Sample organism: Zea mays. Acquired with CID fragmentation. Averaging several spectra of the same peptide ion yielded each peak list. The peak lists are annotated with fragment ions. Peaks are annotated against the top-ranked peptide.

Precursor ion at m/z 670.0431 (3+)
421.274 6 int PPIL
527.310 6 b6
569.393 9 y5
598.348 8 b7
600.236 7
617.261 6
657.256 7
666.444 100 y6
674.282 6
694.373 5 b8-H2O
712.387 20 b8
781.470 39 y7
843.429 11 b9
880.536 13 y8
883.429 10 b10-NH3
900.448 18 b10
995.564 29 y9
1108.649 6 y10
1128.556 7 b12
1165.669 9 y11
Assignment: IIAGTAANMGIDVDPPILVK, probability 0.99
Chemical formula: C90H154N22O27S
Explained intensity: 92%
Cleavages seen: 10 of 19
Order taken from the database: I1-A6, P16-K20